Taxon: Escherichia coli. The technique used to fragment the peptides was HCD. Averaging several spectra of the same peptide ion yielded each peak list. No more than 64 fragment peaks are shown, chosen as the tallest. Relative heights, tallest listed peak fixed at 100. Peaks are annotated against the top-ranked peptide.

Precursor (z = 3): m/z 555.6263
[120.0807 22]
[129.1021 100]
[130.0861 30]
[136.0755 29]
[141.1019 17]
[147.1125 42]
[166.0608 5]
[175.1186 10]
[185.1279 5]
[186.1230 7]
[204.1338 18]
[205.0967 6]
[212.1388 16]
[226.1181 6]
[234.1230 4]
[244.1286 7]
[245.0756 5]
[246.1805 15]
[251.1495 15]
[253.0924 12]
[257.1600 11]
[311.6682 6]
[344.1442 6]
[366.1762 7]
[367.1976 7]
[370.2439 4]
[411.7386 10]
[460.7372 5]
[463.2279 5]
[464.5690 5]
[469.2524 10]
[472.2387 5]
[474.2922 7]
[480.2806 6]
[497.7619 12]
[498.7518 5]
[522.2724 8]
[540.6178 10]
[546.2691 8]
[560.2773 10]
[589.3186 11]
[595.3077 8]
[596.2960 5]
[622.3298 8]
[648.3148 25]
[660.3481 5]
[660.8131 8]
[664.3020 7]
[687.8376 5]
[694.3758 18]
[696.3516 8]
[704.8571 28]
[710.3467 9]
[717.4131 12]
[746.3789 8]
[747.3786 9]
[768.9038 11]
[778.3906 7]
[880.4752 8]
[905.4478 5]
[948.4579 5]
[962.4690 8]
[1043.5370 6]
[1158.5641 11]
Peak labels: 129.1021 [y1-H2O+] | 147.1125 [y1+] | 130.0861 [y1-NH3+] | 136.0755 [imm(Y)] | 704.8571 [y11++] | 648.3148 [y10++] | 120.0807 [b2-H2O++] | 251.1495 [internal LH] | 246.1805 [y2+] | 253.0924 [internal HD] | 717.4131 [y6+] | 768.9038 [y12++] | 589.3186 [y5+] | 257.1600 [b2+] | 1158.5641 [y9+] | 710.3467 [b11++] | 660.8131 [b10++] | 880.4752 [y7+] | 522.2724 [y8++] | 622.3298 [b5+] | 244.1286 [internal KD] | 366.1762 [internal LHD] | 474.2922 [y4+] | 1043.5370 [y8+] | 311.6682 [b5++] | 344.1442 [internal DEV] | 245.0756 [internal DE] | 596.2960 [b9++] | 948.4579 [b7+] | 472.2387 [internal KDEV] | 370.2439 [b3+]
Suggested sequence: (cam)-AKLHDYYKDEVVK, probability 95%; or AK(cam)LHDYYKDEVVK, probability 5%
Too few site-determining ions to place the modification firmly.
Modified residues: carbamidomethylation on the N-terminus
Chemical formula: C76H117N19O23
Explained intensity: 64%
Protein's organism: Escherichia coli
Order taken from the database: none